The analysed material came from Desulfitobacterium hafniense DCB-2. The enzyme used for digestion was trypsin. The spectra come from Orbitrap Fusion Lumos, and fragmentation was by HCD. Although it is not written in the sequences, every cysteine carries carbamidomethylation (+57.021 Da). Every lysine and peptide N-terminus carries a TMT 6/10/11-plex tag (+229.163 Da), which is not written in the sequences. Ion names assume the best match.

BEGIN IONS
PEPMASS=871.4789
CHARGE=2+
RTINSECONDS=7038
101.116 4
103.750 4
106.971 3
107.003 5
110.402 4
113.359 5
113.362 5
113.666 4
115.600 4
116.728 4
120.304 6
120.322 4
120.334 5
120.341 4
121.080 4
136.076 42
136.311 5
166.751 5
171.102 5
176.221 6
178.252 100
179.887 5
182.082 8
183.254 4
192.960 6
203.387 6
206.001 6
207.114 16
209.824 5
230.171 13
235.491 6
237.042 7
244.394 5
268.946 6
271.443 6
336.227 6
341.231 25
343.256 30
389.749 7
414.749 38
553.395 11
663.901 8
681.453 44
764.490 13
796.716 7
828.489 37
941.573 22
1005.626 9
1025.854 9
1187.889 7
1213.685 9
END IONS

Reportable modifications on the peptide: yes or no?
Affirmative: oxidation on M5.

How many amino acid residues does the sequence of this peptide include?
13 residues long.

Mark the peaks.
182.082 = y1 +Y; 343.256 = b1 +L; 553.395 = b3 +PI; 681.453 = b4 +Q; 828.489 = b5 +M[+15.9949]; 941.573 = b6 +I; 1213.685 = b9 +QSG; 764.490 = b5-CH4SO; 136.076 = Y immonium; 230.171 = whole tag

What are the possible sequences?
LPIQM[+15.9949]IQSGIAYY - very strong